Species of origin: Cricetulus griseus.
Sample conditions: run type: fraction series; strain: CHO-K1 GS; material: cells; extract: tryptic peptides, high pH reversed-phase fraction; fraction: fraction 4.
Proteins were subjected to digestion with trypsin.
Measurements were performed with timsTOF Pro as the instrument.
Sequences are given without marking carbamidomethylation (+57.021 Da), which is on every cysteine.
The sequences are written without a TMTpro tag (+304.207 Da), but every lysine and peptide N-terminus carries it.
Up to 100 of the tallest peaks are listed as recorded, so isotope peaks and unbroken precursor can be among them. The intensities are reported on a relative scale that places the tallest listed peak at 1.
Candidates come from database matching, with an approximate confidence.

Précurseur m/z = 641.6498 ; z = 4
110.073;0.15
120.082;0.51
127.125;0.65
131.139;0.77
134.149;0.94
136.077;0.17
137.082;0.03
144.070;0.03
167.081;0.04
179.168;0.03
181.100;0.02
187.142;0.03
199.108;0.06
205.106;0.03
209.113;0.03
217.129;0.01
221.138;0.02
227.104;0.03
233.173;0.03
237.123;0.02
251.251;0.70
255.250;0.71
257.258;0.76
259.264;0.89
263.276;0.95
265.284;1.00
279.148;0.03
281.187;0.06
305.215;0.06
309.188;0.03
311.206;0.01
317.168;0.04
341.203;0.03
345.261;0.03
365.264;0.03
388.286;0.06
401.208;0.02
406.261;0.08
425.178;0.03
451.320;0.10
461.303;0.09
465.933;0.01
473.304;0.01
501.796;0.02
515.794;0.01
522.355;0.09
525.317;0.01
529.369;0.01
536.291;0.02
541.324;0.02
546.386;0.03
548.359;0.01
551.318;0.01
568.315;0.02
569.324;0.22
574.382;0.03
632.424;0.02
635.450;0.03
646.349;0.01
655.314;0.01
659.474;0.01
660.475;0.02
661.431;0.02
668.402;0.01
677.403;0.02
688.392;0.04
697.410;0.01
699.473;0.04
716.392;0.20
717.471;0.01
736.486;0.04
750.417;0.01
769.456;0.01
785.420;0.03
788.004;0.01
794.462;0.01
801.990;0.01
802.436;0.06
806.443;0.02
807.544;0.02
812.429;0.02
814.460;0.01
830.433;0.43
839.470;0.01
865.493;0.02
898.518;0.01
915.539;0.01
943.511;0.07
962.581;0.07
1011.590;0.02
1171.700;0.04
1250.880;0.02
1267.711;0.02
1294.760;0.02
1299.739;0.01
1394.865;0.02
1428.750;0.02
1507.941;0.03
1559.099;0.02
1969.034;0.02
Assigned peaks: 451.32 -> y1 +K | 522.36 -> y2 +A | 736.49 -> y4 +TL | 962.58 -> y6 +PE | 406.26 -> b1 +T | 569.32 -> b2 +Y | 716.39 -> b3 +F | 830.43 -> b4 +N | 943.51 -> b5 +I | 551.32 -> b2-H2O | 812.43 -> b4-H2O | 541.32 -> a2 | 688.39 -> a3 | 802.44 -> a4 | 425.18 -> int(YFN) | 659.47 -> int(LIK) | 120.08 -> immonium F | 136.08 -> immonium Y | 305.22 -> cleaved tag | 127.13 -> reporter | 131.14 -> reporter | 134.15 -> reporter | 137.08 -> immonium Y isotope
Sequence: TYFNILIKPETLAK
Reliability: 0.99
Modifications: only the fixed ones; Chemical formula: C103[13C]21H202N20[15N]6O30; Monoisotopic mass: 2562.5607 Da; Precursor mass error: +3.7 ppm; Matched intensity: 40%